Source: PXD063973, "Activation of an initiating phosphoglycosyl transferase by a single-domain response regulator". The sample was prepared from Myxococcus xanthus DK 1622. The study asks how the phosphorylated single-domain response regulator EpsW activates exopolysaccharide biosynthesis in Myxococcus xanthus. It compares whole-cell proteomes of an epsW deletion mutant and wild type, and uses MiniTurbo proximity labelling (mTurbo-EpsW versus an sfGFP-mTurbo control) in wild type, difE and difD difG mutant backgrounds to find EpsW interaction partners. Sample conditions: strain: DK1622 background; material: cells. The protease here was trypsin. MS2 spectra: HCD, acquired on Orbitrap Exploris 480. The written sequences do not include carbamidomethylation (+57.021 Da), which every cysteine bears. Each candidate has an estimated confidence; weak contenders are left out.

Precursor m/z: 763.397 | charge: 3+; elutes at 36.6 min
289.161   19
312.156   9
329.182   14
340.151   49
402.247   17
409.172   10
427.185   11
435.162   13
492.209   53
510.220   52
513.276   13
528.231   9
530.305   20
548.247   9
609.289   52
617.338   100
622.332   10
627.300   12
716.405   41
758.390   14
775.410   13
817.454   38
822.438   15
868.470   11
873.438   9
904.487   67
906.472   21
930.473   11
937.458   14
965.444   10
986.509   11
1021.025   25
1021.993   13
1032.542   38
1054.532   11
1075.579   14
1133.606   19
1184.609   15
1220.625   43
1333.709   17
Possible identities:
1. (-17.03)-QVESTVQSLLSTQSTVSQLNR (prob. 99%)
Chemical formula: C95H162N28O37; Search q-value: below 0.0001; Taxon: Myxococcus xanthus; Neutral mass: 2287.169 Da; Order not shown by the fragments: Q1-E3, Q7-L9, S11-T12, N20-R21
Explained peaks: 289.161 (y2), 312.156 (a3), 329.182 (TVQ internal), 340.151 (b3), 402.247 (y3), 409.172 (b4-18), 427.185 (b4), 510.220 (b5-18), 513.276 (y4-17), 528.231 (b5), 530.305 (y4), 609.289 (b6-18), 617.338 (y5), 627.300 (b6), 716.405 (y6), 817.454 (y7), 822.438 (y15-18^2), 904.487 (y8), 937.458 (b9-18), 1032.542 (y9), 1220.625 (y11), 1333.709 (y12)